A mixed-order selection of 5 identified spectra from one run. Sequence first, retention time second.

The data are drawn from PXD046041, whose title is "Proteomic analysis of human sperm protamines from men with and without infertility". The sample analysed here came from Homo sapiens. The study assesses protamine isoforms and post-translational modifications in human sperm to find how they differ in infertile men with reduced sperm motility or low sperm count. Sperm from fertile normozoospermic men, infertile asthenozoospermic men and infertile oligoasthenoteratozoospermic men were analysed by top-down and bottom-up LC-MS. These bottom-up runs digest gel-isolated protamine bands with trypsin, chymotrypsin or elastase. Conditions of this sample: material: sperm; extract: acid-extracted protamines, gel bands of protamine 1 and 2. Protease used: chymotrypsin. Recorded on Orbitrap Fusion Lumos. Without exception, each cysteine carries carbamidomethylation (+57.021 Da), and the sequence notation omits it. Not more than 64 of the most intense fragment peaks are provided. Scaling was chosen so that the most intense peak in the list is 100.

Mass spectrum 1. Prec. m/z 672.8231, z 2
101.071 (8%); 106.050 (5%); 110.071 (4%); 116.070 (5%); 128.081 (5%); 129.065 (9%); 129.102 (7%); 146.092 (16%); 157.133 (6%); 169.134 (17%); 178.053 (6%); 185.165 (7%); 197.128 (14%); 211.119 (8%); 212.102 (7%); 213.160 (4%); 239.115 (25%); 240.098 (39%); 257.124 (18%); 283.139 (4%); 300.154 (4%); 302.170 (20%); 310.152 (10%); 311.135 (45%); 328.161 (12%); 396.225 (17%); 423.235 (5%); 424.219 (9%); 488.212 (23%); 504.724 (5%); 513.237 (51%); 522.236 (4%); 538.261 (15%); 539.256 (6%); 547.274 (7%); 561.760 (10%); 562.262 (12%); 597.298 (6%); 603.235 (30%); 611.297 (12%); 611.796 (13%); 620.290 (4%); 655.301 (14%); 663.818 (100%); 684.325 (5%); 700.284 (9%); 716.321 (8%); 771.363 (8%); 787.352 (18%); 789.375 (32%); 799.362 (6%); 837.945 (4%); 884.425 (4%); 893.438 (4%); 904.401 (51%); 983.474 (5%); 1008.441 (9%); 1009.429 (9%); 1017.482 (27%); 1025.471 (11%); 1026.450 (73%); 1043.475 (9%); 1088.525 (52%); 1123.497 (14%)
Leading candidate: QQAIDSREDPVS - 0.99
Ion assignments: 101.071 is a1, 106.050 is y1, 169.134 is internal PV-CO, 197.128 is internal PV, 239.115 is b2-H2O, 240.098 is b2-NH3, 257.124 is b2, 300.154 is internal AID, 302.170 is y3, 310.152 is b3-H2O, 311.135 is b3-NH3, 328.161 is b3, 423.235 is b4-H2O, 424.219 is b4-NH3, 488.212 is internal DSRE, 513.237 is b9-H2O²⁺, 522.236 is b9²⁺, 538.261 is b5-H2O, 561.760 is b10-H2O²⁺, 562.262 is b10-H2O²⁺ iso1, 611.297 is b11-H2O²⁺, 611.796 is b11-H2O²⁺ iso1, 663.818 is precursor-H2O²⁺, 684.325 is y6-H2O, 771.363 is y7-H2O, 789.375 is y7, 904.401 is y8, 1017.482 is y9, 1025.471 is b9-H2O, 1026.450 is b9-NH3, 1043.475 is b9, 1088.525 is y10, 1123.497 is b10-NH3
Retention time: 14.4 min

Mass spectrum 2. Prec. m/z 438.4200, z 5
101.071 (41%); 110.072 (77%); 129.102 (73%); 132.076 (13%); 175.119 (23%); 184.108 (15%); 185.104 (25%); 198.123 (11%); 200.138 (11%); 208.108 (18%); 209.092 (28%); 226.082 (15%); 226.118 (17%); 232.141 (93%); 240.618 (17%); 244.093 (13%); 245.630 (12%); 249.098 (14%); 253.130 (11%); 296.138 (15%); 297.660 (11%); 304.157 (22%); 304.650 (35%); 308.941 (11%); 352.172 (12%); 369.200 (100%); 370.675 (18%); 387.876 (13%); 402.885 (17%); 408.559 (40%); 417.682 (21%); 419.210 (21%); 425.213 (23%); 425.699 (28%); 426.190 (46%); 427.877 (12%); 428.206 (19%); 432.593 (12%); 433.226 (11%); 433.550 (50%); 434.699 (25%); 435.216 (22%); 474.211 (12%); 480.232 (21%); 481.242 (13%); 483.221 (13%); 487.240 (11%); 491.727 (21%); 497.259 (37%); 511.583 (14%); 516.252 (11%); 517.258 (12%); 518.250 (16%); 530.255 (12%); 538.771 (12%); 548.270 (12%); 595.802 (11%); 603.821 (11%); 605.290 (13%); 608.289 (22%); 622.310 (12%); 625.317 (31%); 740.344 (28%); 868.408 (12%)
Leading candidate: NKNQHQTKNLNQDQQHGR - 0.98
Ion assignments: 101.071 is Q immonium, 110.072 is H immonium, 175.119 is y1, 185.104 is y3²⁺, 208.108 is b5³⁺, 226.118 is b2-NH3, 232.141 is y2, 240.618 is y4-NH3²⁺, 244.093 is internal QD, 304.650 is y5-NH3²⁺, 352.172 is y3-NH3, 369.200 is y3, 370.675 is y6²⁺, 402.885 is b10³⁺, 425.699 is y7-H2O²⁺, 426.190 is y7-NH3²⁺, 480.232 is y4-NH3, 491.727 is y8²⁺, 497.259 is y4, 538.771 is b9-NH3²⁺, 548.270 is y9²⁺, 603.821 is b10²⁺, 605.290 is y10²⁺, 608.289 is y5-NH3, 622.310 is b5, 625.317 is y5, 740.344 is y6, 868.408 is y7
Retention time: 10.1 min

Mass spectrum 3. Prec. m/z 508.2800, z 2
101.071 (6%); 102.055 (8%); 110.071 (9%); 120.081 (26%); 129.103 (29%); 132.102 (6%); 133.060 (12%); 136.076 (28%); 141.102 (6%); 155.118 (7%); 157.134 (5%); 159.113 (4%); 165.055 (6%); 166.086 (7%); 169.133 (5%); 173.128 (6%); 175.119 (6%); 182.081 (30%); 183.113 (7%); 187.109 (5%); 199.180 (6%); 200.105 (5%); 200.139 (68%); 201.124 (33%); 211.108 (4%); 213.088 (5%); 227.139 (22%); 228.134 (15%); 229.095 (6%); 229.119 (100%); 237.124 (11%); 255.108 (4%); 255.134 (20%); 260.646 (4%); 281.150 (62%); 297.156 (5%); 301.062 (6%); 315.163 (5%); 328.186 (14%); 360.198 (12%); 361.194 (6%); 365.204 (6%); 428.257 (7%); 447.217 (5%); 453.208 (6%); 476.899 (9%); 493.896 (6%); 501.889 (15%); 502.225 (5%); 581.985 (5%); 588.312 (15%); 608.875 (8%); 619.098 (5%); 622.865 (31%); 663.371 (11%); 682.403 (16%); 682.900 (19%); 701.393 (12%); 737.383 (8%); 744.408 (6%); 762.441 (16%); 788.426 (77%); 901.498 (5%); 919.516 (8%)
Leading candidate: NISLVEGQR - 0.95
Ion assignments: 101.071 is Q immonium, 102.055 is E immonium, 175.119 is y1, 200.139 is a2, 211.108 is b2-NH3, 228.134 is b2, 297.156 is b3-H2O, 315.163 is b3, 360.198 is y3, 588.312 is y5, 701.393 is y6, 788.426 is y7, 901.498 is y8
Retention time: 16.2 min

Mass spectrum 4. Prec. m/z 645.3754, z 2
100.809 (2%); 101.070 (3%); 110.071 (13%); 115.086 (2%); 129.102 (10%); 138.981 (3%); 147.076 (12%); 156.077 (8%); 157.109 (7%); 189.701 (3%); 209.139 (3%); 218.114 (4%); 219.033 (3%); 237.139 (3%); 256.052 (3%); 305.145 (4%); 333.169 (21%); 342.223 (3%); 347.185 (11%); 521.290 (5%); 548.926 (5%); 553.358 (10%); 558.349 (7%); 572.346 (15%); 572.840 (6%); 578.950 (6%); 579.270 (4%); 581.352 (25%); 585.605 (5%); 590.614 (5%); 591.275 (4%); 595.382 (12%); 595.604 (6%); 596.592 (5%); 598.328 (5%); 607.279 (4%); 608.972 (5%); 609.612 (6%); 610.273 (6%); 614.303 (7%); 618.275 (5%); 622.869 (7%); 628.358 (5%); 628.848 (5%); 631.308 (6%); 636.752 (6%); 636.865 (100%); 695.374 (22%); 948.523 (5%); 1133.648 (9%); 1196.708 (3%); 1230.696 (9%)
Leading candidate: RGKPRPPPVSAQ - 0.99
Ion assignments: 101.070 is Q immonium, 147.076 is y1, 218.114 is y2, 305.145 is y3, 342.223 is b3, 572.346 is b11²⁺, 595.382 is b5, 598.328 is y6, 636.865 is precursor-NH3²⁺, 695.374 is y7, 948.523 is y9, 1133.648 is y11
Retention time: 11.5 min

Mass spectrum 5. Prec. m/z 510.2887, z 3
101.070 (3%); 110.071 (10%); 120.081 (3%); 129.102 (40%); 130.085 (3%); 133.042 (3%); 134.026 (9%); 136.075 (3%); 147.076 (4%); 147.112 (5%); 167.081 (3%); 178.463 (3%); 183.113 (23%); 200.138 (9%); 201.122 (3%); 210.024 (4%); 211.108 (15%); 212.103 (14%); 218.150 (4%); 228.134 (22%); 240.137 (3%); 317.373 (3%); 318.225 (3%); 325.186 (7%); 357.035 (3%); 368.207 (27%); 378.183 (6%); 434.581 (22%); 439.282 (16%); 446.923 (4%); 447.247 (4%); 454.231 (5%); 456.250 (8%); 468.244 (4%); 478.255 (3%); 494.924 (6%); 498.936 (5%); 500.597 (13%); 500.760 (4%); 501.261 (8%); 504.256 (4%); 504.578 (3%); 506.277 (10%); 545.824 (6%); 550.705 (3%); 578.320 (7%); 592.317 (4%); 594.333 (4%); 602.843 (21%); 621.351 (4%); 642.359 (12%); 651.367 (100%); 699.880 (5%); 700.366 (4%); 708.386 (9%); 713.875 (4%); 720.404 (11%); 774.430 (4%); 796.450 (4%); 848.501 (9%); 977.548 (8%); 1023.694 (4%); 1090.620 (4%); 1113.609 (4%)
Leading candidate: LNPNLEKTIKCAK - 0.99
Ion assignments: 129.102 is y1-H2O, 130.085 is y1-NH3, 133.042 is C(cam) immonium, 147.112 is y1, 200.138 is a2, 201.122 is y2-NH3, 211.108 is b2-NH3, 212.103 is internal NP, 218.150 is y2, 228.134 is b2, 325.186 is b3, 378.183 is y3, 434.581 is y11³⁺, 447.247 is b8-NH3²⁺, 454.231 is internal PNLE, 506.277 is y4, 545.824 is y9²⁺, 594.333 is y10-NH3²⁺, 602.843 is y10²⁺, 642.359 is y11-H2O²⁺, 651.367 is y11²⁺, 699.880 is y12-NH3²⁺, 708.386 is y12²⁺, 720.404 is y6, 848.501 is y7, 977.548 is y8, 1090.620 is y9
Retention time: 15.1 min